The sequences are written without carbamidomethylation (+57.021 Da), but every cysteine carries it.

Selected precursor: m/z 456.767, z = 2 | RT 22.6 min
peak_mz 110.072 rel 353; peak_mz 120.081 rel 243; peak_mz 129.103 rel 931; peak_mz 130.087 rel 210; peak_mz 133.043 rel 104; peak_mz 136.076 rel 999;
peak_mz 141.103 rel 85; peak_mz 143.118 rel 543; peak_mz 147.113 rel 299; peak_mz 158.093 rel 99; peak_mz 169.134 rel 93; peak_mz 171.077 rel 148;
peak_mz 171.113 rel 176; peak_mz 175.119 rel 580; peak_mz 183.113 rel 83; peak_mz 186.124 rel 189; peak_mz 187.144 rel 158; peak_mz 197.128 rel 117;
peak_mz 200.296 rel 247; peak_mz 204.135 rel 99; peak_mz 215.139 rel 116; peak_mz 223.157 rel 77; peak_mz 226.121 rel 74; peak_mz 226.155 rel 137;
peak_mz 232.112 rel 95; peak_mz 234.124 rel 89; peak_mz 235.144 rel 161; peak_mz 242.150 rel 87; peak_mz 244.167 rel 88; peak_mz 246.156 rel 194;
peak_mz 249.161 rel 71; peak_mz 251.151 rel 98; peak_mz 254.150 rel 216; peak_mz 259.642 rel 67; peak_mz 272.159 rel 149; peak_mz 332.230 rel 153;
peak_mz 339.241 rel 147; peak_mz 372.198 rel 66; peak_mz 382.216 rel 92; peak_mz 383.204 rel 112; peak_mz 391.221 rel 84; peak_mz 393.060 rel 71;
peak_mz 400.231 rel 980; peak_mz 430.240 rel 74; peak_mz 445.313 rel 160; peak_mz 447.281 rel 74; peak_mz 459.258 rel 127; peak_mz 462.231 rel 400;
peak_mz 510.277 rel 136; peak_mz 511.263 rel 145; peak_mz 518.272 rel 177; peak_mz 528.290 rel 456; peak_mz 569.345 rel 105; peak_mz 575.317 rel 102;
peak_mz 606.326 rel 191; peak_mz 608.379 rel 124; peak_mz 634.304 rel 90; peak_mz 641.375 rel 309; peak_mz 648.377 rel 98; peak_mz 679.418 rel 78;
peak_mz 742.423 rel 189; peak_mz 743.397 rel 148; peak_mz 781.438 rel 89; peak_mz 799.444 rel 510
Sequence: LGTLQPQR
ID confidence: 99%
Bonds covered: 6 of 7
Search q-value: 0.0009
Peak annotations:
y3: 400.231
y1: 175.119
a2: 143.118
y7: 799.444
y4: 528.290
y5: 641.375
b3-H2O: 254.150
y6: 742.423
b2: 171.113
b3: 272.159
y4-NH3: 511.263
y4-H2O: 510.277
y3-NH3: 383.204
y1-NH3: 158.093
y7-H2O: 781.438
a3: 244.167
y7-H2O(2+): 391.221

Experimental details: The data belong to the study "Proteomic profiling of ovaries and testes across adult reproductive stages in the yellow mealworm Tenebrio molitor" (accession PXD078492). Sample source (organism): Tenebrio molitor. Sample details: material: ovary; time: 1 days post-eclosion. Proteolytic enzyme: trypsin. Data were collected with HCD fragmentation on Q Exactive HF.